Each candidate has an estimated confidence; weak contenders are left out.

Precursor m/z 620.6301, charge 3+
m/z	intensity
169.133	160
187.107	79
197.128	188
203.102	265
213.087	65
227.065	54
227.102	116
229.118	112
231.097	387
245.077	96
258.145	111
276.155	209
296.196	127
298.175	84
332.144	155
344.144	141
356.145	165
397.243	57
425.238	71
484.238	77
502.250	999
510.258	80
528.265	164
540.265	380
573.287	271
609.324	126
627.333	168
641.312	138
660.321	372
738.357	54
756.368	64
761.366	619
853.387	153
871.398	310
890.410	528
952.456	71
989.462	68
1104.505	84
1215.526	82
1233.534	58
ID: TETPVVEDVETSAPEEK (99%)
Mods: none
Formula: C78H126N18O34
Mass error: +0.0 ppm
Matched intensity: 96%
Bonds covered: 13 of 16
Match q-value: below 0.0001
Observed mass: 1858.868 Da
Stretches of unproven order: T1-E2, P4-V5, E16-K17
Fragment ions:
- y2, 276.155
- y3++, 203.102
- y4, 502.250
- y5, 573.287
- y6, 660.321
- y7, 761.366
- y8, 890.410
- y10, 1104.505
- y11, 1233.534
- b2, 231.097
- b3, 332.144
- b5, 528.265
- b6, 627.333
- b7, 756.368
- b8, 871.398
- y2-H2O, 258.145
- y4-H2O, 484.238
- y11-H2O, 1215.526
- b2-H2O, 213.087
- b5-H2O, 510.258
- b6-H2O, 609.324
- b7-H2O, 738.357
- b8-H2O, 853.387
- b9-H2O, 952.456
- PV-CO internal, 169.133
- PV internal, 197.128
- ED-H2O internal, 227.065
- PE internal, 227.102
- VE internal, 229.118
- ED internal, 245.077
- PVV internal, 296.196
- TPV internal, 298.175
- VED internal, 344.144
- PEE internal, 356.145
- TPVV internal, 397.243
- PVVE internal, 425.238
- PVVED internal, 540.265

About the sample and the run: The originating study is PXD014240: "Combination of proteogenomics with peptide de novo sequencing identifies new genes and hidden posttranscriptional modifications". This sample is of Sordaria macrospora origin. Recorded for this sample: strain: R19027 (wild type); genotype: wild type; genome: PRJNA391581; material: mycelium; time: 7 days; medium: BMM liquid medium; method: trypsin digestion, pH 8. Proteolytic enzyme: trypsin.